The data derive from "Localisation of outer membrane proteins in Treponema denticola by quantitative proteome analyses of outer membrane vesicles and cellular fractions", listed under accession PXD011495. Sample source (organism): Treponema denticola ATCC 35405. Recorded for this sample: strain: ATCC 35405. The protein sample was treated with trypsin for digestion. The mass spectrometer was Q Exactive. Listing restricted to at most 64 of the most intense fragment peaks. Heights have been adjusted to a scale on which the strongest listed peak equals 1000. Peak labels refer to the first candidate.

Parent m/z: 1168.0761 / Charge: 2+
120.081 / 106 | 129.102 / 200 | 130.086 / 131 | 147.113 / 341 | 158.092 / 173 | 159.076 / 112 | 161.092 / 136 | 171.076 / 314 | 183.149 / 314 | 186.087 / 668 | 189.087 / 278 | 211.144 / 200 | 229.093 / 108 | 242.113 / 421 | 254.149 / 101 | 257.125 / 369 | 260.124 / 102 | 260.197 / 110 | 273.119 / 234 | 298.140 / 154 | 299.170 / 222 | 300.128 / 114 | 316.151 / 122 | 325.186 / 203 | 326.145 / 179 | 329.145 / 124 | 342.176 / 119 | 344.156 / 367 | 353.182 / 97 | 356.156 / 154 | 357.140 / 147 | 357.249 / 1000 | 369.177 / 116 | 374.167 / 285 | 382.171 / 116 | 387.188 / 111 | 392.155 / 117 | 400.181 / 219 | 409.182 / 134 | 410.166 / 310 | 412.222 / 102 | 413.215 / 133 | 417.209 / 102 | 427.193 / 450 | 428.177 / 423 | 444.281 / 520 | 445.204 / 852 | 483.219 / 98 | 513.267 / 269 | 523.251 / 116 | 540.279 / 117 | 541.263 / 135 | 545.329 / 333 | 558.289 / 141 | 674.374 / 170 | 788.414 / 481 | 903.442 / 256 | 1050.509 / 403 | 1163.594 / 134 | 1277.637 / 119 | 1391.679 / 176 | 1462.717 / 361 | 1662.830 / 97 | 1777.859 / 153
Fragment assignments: 147.113 y1 +K | 260.197 y2 +I | 357.249 y3 +P | 444.281 y4 +S | 545.329 y5 +T | 674.374 y6 +E | 788.414 y7 +N | 903.442 y8 +D | 1050.509 y9 +F | 1163.594 y10 +I | 1277.637 y11 +N | 1391.679 y12 +N | 1462.717 y13 +A | 1662.830 y15 +SI | 1777.859 y16 +D | 189.087 b2 +TS | 260.124 b3 +A | 374.167 b4 +N | 445.204 b5 +A | 558.289 b6 +I | 129.102 y1-H2O | 130.086 y1-NH3 | 171.076 b2-H2O | 242.113 b3-H2O | 356.156 b4-H2O | 357.140 b4-NH3 | 427.193 b5-H2O | 428.177 b5-NH3 | 540.279 b6-H2O | 541.263 b6-NH3 | 161.092 a2 | 417.209 a5 | 158.092 int AN-CO | 159.076 int SA | 183.149 int PI-CO | 186.087 int AN | 211.144 int PI | 229.093 int NN | 257.125 int ANA | 273.119 int SAN | 298.140 int IDS-H2O | 299.170 int NAI | 300.128 int ANN | 316.151 int IDS | 342.176 int NNI | 344.156 int SANA | 387.188 int AIDS | 413.215 int IANN | 120.081 immonium F
Candidate peptides: {"TSANAIDSIANNIFDNETSPIK": "high, 99%"}
Modifications: none | Formula: C99H159N27O38 | Theoretical neutral mass: 2334.1339 Da | Precursor error: +1.6 ppm | Explained intensity: 85% | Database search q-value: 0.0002 | Species: Treponema denticola | Precursor neutral mass: 2334.138 Da | Residues the ladder does not order: T1-S2, S8-I9